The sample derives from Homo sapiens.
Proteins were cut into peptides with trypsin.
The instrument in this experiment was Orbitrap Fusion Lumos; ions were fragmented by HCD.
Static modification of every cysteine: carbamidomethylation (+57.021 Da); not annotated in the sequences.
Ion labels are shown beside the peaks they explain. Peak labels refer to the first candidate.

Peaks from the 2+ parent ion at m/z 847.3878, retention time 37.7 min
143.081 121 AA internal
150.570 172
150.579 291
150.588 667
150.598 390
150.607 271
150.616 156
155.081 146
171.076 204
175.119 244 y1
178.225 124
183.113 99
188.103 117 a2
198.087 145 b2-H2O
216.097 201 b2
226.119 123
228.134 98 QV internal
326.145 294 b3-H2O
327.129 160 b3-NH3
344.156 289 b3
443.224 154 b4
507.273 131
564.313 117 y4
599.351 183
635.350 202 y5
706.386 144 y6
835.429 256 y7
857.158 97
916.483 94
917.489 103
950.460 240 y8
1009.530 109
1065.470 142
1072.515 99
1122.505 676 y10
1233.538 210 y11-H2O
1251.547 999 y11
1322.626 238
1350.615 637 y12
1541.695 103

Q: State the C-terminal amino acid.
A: The residue is arginine (R).

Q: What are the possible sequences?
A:
* NTQVEGDDEAAFLER - 0.99

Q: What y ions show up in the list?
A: y1, y4, y5, y6, y7, y8, y10, y11 and y12.

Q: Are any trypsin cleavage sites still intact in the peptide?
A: None.

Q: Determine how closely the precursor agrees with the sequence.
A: That is an error of +1.1 ppm, since the calculated m/z is 847.3868.

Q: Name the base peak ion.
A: mz=1251.547; ion=y11; description=the last 11 residues (EGDDEAAFLER), charge 1+